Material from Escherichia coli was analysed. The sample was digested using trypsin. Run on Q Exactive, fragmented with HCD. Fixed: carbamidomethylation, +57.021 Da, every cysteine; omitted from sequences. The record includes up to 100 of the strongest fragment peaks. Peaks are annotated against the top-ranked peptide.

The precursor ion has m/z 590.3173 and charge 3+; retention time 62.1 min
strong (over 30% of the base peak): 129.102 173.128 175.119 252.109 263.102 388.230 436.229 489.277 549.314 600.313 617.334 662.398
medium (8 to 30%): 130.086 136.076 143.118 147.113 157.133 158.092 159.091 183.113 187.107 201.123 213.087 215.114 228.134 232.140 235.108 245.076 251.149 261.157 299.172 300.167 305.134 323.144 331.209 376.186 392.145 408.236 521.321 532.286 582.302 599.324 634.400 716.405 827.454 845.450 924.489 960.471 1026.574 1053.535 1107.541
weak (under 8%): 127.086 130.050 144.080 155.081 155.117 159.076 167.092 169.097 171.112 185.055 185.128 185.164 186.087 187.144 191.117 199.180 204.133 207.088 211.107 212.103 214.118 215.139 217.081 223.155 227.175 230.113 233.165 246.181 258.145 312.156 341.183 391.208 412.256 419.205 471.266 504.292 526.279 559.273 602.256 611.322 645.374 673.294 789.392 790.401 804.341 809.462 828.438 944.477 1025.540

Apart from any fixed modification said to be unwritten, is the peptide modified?
No, none.

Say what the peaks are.
549.314 -> b5; 617.334 -> y6; 489.277 -> y5; 662.398 -> b6; 436.229 -> b4; 388.230 -> y4; 175.119 -> y1; 252.109 -> b2; 263.102 -> internal-FD; 600.313 -> y6-17; 716.405 -> y7; 232.140 -> y2; 245.076 -> internal-DE; 323.144 -> b3; 960.471 -> y9; 599.324 -> y6-18; 924.489 -> b8; 845.450 -> y8; 158.092 -> y1-17; 1053.535 -> b9; 521.321 -> a5; 157.133 -> internal-AL-28; 215.114 -> y2-17; 305.134 -> b3-18; 1107.541 -> y10; 392.145 -> internal-FDE; 299.172 -> internal-NAL; 300.167 -> y6-18(2+); 235.108 -> internal-FD-28; 408.236 -> a4; 634.400 -> a6; 376.186 -> internal-IFD; 228.134 -> internal-VQ; 532.286 -> b5-17; 261.157 -> internal-IF; 331.209 -> y3; 412.256 -> internal-NALL; 185.128 -> internal-AL; 809.462 -> b7; 199.180 -> internal-LL-28; 212.103 -> internal-QT-18; 419.205 -> b4-17; 186.087 -> internal-NA; 230.113 -> internal-QT; 217.081 -> internal-DE-28; 233.165 -> internal-IF-28; 1025.540 -> a9; 258.145 -> internal-TGV; 645.374 -> b6-17; 159.076 -> internal-TG; 471.266 -> y5-18; 214.118 -> internal-GVG; 227.175 -> internal-LL

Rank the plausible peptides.
HNALLIFDEVQTGVGR, probability 99%

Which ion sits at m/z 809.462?
The m/z 809.462 peak is b7, meaning the first 7 residues (HNALLIF), charge 1+.

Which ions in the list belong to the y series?
y1, y2, y3, y4, y5, y6, y7, y8, y9 and y10.

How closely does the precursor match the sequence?
Calculation gives m/z 590.3162, hence an error of +1.9 ppm.

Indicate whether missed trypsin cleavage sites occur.
Missed sites: 0.